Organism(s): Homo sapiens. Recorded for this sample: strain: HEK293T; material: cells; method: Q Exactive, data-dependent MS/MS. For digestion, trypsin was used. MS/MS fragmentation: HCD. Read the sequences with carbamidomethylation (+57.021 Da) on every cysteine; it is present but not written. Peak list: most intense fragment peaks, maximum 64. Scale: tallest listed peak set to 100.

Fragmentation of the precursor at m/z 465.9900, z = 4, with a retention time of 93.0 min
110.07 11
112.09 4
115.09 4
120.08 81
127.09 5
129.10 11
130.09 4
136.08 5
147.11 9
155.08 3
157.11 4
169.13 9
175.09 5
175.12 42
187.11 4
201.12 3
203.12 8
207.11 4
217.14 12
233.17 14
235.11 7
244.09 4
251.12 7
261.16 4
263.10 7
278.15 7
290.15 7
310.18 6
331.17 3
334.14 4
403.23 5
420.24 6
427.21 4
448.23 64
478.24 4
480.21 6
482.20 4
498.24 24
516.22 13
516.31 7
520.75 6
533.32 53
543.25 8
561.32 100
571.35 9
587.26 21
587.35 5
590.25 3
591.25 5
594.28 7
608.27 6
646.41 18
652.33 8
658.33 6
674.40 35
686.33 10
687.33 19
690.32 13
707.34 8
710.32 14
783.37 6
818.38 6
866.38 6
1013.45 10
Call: RYAGLLFSSRPDAHDR (probable)
Calculated mass: 1859.9391 Da
Precursor error: -4.4 ppm
Backbone bonds with an ion: 9 of 15
Neutral mass: 1859.931 Da
Order not shown by the fragments: R1-G4, S8-R10, P11-D12
What each peak is:
110.07 11 immonium H
112.09 4 immonium R-NH3
115.09 4 n/a
120.08 81 immonium F
127.09 5 n/a
129.10 11 n/a
130.09 4 n/a
136.08 5 immonium Y
147.11 9 n/a
155.08 3 n/a
157.11 4 y1-H2O
169.13 9 n/a
175.09 5 n/a
175.12 42 y1
187.11 4 n/a
201.12 3 n/a
203.12 8 n/a
207.11 4 int. YA-CO
217.14 12 n/a
233.17 14 int. LF-CO
235.11 7 int. YA
244.09 4 n/a
251.12 7 n/a
261.16 4 int. LF
263.10 7 n/a
278.15 7 n/a
290.15 7 y2
310.18 6 n/a
331.17 3 int. SSR
334.14 4 n/a
403.23 5 n/a
420.24 6 a4
427.21 4 y3
448.23 64 b4
478.24 4 int. FSSR
480.21 6 n/a
482.20 4 n/a
498.24 24 y4
516.22 13 n/a
516.31 7 n/a
520.75 6 y9(2+)
533.32 53 a5
543.25 8 n/a
561.32 100 b5
571.35 9 n/a
587.26 21 n/a
587.35 5 n/a
590.25 3 n/a
591.25 5 n/a
594.28 7 y10(2+)
608.27 6 n/a
646.41 18 a6
652.33 8 n/a
658.33 6 n/a
674.40 35 b6
686.33 10 n/a
687.33 19 n/a
690.32 13 n/a
707.34 8 n/a
710.32 14 y6
783.37 6 n/a
818.38 6 n/a
866.38 6 n/a
1013.45 10 n/a